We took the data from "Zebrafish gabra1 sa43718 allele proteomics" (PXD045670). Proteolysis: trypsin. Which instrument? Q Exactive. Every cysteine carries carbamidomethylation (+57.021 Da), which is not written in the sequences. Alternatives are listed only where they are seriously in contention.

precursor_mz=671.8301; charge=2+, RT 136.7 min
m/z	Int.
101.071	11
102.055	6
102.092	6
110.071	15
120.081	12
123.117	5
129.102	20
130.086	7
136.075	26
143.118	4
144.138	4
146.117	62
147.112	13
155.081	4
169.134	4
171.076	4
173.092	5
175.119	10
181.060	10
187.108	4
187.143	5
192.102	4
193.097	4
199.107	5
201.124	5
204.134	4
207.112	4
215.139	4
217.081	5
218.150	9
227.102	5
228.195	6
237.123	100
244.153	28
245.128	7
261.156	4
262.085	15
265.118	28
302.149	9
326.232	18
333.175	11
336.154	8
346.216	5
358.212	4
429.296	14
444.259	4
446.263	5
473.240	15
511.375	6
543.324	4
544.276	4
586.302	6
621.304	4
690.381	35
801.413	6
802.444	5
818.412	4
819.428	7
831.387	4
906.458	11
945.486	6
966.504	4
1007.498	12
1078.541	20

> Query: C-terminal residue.
Lysine, i.e. K.

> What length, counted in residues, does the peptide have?
Length: 12 residues.

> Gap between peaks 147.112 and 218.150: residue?
The spacing of 71.038 matches alanine (A), whose residue mass is 71.037.

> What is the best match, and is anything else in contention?
TYATSEPFIDAK (confidence 99%)

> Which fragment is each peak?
{"102.055": "Imm-E", "120.081": "Imm-F", "129.102": "y1-H2O+", "130.086": "y1-NH3+", "136.075": "Imm-Y", "147.112": "y1+", "155.081": "int(AT-H2O)", "173.092": "int(AT)", "199.107": "int(EP-CO)", "201.124": "y2-NH3+", "217.081": "int(SE)", "218.150": "y2+", "227.102": "int(EP)", "237.123": "a2+", "245.128": "int(PF)", "265.118": "b2+", "333.175": "y3+", "336.154": "b3+", "358.212": "int(PFI)", "446.263": "y4+", "473.240": "int(PFID)", "544.276": "int(PFIDA)", "621.304": "y11++", "690.381": "y6+", "801.413": "y7-H2O+", "819.428": "y7+", "906.458": "y8+", "1007.498": "y9+", "1078.541": "y10+"}